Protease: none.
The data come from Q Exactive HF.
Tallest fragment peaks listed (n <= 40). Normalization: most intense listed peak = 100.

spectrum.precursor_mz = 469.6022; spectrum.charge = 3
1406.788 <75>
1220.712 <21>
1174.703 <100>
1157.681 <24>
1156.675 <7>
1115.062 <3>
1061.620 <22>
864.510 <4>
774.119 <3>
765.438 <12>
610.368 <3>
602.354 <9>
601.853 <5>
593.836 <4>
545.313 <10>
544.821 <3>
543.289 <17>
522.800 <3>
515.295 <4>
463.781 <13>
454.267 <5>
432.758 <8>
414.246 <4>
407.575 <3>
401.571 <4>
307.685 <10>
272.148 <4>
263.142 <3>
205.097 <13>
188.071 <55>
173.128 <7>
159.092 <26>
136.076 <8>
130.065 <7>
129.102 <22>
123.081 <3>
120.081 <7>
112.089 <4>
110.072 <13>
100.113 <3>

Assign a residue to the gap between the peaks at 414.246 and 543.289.
Between the peaks lies a gap of 129.043, matching glutamate (E), for which the residue mass is 129.043.

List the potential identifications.
REKEVKRYLW
Chance of being right: 99%

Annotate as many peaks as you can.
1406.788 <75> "p+"
1220.712 <21> "?"
1174.703 <100> "?"
1157.681 <24> "?"
1156.675 <7> "?"
1115.062 <3> "?"
1061.620 <22> "?"
864.510 <4> "y6+"
774.119 <3> "?"
765.438 <12> "y5+"
610.368 <3> "?"
602.354 <9> "?"
601.853 <5> "b9++"
593.836 <4> "?"
545.313 <10> "b8++"
544.821 <3> "?"
543.289 <17> "b4+"
522.800 <3> "?"
515.295 <4> "a4+"
463.781 <13> "b7++"
454.267 <5> "?"
432.758 <8> "y6++"
414.246 <4> "b3+"
407.575 <3> "?"
401.571 <4> "?"
307.685 <10> "?"
272.148 <4> "b4++"
263.142 <3> "b4-H2O++"
205.097 <13> "y1+"
188.071 <55> "?"
173.128 <7> "?"
159.092 <26> "imm(W)"
136.076 <8> "imm(Y)"
130.065 <7> "?"
129.102 <22> "?"
123.081 <3> "?"
120.081 <7> "?"
112.089 <4> "?"
110.072 <13> "?"
100.113 <3> "?"

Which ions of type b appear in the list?
b3, b4, b7, b8 and b9.

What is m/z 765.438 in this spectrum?
For m/z 765.438, the assignment is y5+: the last 5 residues (KRYLW), charge 1+.